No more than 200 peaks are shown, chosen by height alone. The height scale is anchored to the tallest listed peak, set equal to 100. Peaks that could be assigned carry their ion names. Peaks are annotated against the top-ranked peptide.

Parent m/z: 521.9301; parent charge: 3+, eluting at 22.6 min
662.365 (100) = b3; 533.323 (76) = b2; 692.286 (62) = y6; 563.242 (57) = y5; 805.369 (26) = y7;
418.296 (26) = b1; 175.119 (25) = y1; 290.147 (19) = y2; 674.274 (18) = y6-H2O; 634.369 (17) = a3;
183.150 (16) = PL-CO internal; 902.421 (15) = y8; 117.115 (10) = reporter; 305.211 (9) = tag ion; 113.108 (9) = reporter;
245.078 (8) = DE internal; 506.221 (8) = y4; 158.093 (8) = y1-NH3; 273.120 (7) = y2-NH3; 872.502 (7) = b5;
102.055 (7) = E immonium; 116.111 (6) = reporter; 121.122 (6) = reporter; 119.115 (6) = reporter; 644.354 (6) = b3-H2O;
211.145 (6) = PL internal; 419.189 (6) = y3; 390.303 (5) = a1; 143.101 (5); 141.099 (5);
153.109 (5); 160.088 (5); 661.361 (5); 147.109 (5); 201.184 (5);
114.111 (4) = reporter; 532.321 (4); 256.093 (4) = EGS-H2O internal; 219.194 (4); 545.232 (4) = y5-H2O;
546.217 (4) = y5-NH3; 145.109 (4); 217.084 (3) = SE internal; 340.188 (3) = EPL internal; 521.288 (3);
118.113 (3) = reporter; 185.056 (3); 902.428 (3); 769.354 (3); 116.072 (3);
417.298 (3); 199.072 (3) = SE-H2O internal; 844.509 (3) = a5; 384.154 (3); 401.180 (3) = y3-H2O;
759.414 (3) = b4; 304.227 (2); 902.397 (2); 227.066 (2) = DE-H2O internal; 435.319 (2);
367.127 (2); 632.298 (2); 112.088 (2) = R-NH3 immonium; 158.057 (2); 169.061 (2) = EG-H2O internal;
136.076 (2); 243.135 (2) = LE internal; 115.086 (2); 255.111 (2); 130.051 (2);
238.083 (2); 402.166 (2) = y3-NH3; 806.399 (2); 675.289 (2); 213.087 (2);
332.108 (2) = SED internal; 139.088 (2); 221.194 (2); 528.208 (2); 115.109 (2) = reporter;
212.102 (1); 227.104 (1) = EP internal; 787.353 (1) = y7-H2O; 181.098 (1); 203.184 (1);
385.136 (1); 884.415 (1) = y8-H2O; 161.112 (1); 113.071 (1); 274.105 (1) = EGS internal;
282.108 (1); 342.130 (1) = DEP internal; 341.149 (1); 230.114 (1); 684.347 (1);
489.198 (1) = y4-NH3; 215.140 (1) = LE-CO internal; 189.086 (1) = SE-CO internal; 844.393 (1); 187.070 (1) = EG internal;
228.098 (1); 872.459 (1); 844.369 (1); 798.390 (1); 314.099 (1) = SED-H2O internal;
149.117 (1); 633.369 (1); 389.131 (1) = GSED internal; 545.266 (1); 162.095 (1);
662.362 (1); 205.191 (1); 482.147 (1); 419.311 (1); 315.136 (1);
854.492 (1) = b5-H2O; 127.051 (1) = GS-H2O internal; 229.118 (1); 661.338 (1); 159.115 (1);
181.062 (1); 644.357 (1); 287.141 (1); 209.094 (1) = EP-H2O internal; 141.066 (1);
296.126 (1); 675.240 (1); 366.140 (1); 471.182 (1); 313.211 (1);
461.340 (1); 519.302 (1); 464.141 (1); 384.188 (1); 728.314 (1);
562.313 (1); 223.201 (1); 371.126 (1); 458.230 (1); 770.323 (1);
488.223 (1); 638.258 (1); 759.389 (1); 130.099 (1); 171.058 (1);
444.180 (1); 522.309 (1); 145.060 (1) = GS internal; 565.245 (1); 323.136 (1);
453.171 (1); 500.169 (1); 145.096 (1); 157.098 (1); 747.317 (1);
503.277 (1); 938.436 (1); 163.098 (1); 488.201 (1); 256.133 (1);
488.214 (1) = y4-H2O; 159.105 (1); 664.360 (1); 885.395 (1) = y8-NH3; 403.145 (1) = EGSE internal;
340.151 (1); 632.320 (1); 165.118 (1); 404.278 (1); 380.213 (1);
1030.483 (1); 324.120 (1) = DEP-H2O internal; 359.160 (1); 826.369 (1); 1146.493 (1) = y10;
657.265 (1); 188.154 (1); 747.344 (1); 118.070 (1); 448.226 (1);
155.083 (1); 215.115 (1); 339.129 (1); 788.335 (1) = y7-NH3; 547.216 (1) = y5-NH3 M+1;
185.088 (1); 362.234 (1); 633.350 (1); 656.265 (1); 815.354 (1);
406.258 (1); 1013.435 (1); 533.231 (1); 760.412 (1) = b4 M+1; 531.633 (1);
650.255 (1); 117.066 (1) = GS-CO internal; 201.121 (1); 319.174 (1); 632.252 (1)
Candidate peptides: {"(+304.21)-IDEPLEGSEDR": "very high"}
Formula: C58[13C]7H106N17[15N]O26 | Share of listed intensity explained: 78% | Cleavages seen: 10 of 10 | Neutral mass: 1562.768 Da

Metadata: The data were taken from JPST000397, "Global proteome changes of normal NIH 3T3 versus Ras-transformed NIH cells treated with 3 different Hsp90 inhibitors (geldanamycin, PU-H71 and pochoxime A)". Species sampled: Mus musculus. Protease for the digest: trypsin. Instrument = TripleTOF 5600.